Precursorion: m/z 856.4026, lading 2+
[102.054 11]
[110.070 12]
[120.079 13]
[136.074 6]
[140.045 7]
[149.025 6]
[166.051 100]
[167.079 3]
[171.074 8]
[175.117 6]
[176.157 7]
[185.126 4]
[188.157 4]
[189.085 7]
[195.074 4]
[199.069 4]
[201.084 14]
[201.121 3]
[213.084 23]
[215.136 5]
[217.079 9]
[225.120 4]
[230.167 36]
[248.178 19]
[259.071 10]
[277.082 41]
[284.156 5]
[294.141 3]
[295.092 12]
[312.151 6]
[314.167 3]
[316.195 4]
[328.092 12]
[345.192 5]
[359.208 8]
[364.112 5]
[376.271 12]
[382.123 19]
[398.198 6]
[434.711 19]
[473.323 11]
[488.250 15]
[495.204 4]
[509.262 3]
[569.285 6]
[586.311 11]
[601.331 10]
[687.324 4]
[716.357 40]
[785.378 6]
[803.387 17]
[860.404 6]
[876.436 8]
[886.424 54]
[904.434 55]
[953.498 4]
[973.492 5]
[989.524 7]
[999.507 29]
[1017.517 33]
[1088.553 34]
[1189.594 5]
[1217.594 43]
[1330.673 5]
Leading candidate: [TMT6plex]-EELDSTLAELSEM[Oxidation] [99%]
Molecular formula: C68[13C]4H119N14[15N]O30S; Theoretical neutral mass: 1710.8073 Da; Precursor error: -9.7 ppm; Bond coverage: 12 of 12; From protein: Tropomyosin (NEMVEDRAFT_v1g237239, Q6S5G5); Position in protein: 230-242; Taxon: Nematostella vectensis; Measured neutral mass: 1710.791 Da; Order not shown by the fragments: none
Explained peaks: imm E at 102.054 | y1 at 166.051 | internal-ST-18 at 171.074 | internal-LA at 185.126 | internal-ST at 189.085 | internal-SE-18 at 199.069 | internal-AE at 201.084 | internal-LS at 201.121 | internal-TL at 215.136 | internal-SE at 217.079 | whole tag at 230.167 | y2-18 at 277.082 | y2 at 295.092 | internal-LAE at 314.167 | b1 at 359.208 | y3-18 at 364.112 | y3 at 382.123 | b2 at 488.250 | y4 at 495.204 | b3 at 601.331 | b4 at 716.357 | b5-18 at 785.378 | b5 at 803.387 | a6 at 876.436 | b6-18 at 886.424 | b6 at 904.434 | a7 at 989.524 | b7-18 at 999.507 | b7 at 1017.517 | b8 at 1088.553 | a9 at 1189.594 | b9 at 1217.594 | b10 at 1330.673

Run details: Sample source (organism): Nematostella vectensis. Recorded for this sample: material: decellularized mesoglea (extracellular matrix). Proteins were proteolysed with trypsin. Instrument of acquisition: Q Exactive.